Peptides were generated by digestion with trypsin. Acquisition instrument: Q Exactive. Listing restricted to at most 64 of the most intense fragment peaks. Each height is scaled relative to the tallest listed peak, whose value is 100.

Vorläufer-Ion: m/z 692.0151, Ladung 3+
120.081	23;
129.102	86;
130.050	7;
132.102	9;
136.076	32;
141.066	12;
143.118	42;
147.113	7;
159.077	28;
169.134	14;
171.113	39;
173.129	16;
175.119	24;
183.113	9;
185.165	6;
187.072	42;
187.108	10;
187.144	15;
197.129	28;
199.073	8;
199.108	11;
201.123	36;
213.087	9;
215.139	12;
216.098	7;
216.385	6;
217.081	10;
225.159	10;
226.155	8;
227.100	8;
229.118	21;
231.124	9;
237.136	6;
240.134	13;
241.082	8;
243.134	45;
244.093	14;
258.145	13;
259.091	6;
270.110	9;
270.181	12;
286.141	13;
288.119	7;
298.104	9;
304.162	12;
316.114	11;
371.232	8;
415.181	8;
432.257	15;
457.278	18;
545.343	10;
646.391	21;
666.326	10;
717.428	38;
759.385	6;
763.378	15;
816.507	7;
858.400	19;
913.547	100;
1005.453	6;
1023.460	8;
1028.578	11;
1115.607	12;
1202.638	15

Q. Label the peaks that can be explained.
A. a2 at 143.118; b2 at 171.113; y1 at 175.119; internal VTG-H2O at 240.134; internal GEG at 244.093; internal VTG at 258.145; internal TGE-H2O at 270.110; b3 at 270.181; internal TGE at 288.119; internal EGE-H2O at 298.104; y2 at 304.162; internal EGE at 316.114; b4 at 371.232; y3 at 432.257; y8²⁺ at 457.278; y4 at 545.343; y5 at 646.391; y6 at 717.428; y14²⁺ at 759.385; y8 at 913.547; y9 at 1028.578; y10 at 1115.607; y11 at 1202.638

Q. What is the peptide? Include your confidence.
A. GLVTGEGEESSDPVATIKER
Estimated confidence: 0.99
Could also be: n/a